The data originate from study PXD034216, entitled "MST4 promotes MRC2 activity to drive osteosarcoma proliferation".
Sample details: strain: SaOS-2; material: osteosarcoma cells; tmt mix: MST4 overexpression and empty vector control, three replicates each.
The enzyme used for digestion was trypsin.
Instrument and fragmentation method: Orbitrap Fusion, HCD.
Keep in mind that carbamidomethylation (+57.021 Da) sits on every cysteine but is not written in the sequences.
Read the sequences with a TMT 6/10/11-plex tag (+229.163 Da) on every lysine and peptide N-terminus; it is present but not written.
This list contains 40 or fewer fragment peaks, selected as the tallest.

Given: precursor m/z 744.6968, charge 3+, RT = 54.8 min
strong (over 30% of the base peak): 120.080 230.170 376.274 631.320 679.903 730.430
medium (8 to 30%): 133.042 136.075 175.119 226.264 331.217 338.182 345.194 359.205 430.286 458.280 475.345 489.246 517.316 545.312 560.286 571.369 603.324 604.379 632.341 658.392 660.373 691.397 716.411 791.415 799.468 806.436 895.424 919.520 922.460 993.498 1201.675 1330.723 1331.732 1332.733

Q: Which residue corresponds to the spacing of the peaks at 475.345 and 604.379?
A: The match is glutamate (E): gap 129.034, residue mass 129.043.

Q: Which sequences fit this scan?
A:
1. TLESMMACCLSDEVK: 0.99

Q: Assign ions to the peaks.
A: 133.042 = imm(C(cam)); 230.170 = tag ion; 331.217 = b1+; 376.274 = y1+; 475.345 = y2+; 604.379 = y3+; 660.373 = b4+; 791.415 = b5+; 806.436 = y5+; 919.520 = y6+; 922.460 = b6+; 993.498 = b7+

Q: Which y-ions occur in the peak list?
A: y1, y2, y3, y5 and y6.

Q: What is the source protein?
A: Guanine nucleotide-binding protein subunit alpha-11 (GNA11, P29992), residues 2 to 16.

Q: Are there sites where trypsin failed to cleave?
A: None present.